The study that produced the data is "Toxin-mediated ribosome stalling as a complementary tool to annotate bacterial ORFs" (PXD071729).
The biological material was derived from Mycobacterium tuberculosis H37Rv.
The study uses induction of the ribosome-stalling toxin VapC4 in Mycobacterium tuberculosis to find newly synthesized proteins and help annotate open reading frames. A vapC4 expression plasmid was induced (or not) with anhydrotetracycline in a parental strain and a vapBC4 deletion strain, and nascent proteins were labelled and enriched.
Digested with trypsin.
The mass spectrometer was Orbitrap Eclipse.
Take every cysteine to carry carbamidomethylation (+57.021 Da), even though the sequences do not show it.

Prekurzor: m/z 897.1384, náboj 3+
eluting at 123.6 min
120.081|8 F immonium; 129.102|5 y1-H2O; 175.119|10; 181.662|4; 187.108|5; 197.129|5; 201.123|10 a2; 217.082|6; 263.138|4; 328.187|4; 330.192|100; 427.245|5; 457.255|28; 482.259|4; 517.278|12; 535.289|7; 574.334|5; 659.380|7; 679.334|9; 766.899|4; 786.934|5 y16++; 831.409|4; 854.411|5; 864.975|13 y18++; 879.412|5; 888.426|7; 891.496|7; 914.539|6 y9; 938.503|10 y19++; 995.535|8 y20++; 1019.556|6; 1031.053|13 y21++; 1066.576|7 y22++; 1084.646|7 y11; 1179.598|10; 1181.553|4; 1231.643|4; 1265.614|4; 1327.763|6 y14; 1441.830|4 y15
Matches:
* EVSELAANFGVMNSGVAVGRPAITTAK 0.90
Modifications: none
Elemental formula: C116H193N33O38S
Monoisotopic mass: 2688.3905 Da
Precursor error: +1.1 ppm
Bond coverage: 10 of 26
Species: Mycobacterium tuberculosis
Residues whose order the peaks leave open: E1-L5, G10-V11, S14-V16, A17-V18, G19-K27